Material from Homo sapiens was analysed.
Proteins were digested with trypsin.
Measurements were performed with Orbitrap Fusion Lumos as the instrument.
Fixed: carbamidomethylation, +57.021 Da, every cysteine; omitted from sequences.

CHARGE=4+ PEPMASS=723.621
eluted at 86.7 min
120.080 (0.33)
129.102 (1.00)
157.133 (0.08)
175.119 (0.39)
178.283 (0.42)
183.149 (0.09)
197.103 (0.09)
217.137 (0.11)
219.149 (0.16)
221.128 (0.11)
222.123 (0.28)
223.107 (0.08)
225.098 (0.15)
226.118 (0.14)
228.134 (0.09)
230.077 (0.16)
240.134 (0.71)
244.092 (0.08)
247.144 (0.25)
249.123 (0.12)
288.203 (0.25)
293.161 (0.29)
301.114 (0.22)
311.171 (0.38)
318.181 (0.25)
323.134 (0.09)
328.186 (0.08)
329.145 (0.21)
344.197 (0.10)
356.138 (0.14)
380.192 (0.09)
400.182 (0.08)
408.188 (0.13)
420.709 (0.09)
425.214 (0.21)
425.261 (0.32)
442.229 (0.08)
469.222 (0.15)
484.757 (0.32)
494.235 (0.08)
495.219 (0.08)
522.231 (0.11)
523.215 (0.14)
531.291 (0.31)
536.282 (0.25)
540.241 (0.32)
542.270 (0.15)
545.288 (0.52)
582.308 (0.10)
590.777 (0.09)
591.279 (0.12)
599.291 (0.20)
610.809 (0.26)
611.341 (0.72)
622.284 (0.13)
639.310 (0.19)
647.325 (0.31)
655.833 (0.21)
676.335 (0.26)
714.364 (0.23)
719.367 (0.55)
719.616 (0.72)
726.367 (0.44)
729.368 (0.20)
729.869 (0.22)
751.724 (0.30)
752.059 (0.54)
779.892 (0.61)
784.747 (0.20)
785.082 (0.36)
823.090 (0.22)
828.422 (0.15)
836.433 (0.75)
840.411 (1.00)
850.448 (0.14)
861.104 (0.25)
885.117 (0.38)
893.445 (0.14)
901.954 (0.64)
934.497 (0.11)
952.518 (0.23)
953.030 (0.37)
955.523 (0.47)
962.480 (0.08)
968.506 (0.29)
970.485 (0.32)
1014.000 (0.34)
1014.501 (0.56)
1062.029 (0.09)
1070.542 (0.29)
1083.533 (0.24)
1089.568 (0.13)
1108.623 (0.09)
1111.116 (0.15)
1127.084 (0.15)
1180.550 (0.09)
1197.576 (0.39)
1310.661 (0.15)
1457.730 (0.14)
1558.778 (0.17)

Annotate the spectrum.
y1 +R at 175.119; y2 +L at 288.203; y3 +H at 425.261; y4 +W at 611.341; y5 +D at 726.367; y6 +N at 840.411; y6++ at 420.709; y7 +K at 968.506; y7++ at 484.757; y8 +D at 1083.533; y8++ at 542.270; y9 +N at 1197.576; y9++ at 599.291; y10 +L at 1310.661; y10++ at 655.833; y11 +F at 1457.730; y11++ at 729.368; y12 +T at 1558.778; y12++ at 779.892; y13++ +I at 836.433; y14++ +M at 901.954; y15++ +H at 970.485; y15+++ at 647.325; y16++ +S at 1014.000; y16+++ at 676.335; y17++ +L at 1070.542; y18++ +L at 1127.084; y18+++ at 751.724; y19+++ +V at 784.747; y21+++ +ND at 861.104; b2 +[Gln->pyro-Glu]-QK at 240.134; b3 +A at 311.171; b4 +N at 425.214; b5 +D at 540.241; b6 +V at 639.310; b9 +LLS at 952.518; b10 +H at 1089.568; b10++ at 545.288; b11++ +M at 610.809; b17++ at 962.480; y9-NH3 at 1180.550; y9-NH3++ at 590.777; y14-NH3++ at 893.445; y17-NH3++ at 1062.029; b2-H2O at 222.123; b2-NH3 at 223.107; b3-H2O at 293.161; b4-NH3 at 408.188; b5-H2O at 522.231; b5-NH3 at 523.215; b6-NH3 at 622.284; b9-H2O at 934.497; b10-H2O++ at 536.282; precursor-NH3++++ at 719.367; internal SH-CO at 197.103; internal TF-CO at 221.128; internal SH at 225.098; internal LN at 228.134; internal ND at 230.077; internal TF at 249.123; internal AND at 301.114; internal DVL at 328.186; internal NDV at 329.145; internal SHM at 356.138; internal ANDV at 400.182; internal NDVL at 442.229; internal LSHM at 469.222; imm F at 120.080; y9-NH3++ isotope at 591.279; precursor-NH3++++ isotope at 719.616; y11++ isotope at 729.869; y18+++ isotope at 752.059; y19+++ isotope at 785.082; y16++ isotope at 1014.501

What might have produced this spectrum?
[Gln->pyro-Glu]-QKANDVLLSHMITFLNDKNDWHLR (99%)

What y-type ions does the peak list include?
y1, y2, y3, y4, y5, y6, y7, y8, y9, y10, y11, y12, y13, y14, y15, y16, y17, y18, y19 and y21.

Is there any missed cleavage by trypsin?
Yes: after K2 and K18 (2 in all).

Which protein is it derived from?
Phosphoinositide 3-kinase regulatory subunit 4 (PIK3R4, Q99570), residues 571 to 594.

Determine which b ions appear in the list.
b2, b3, b4, b5, b6, b9, b10, b11 and b17.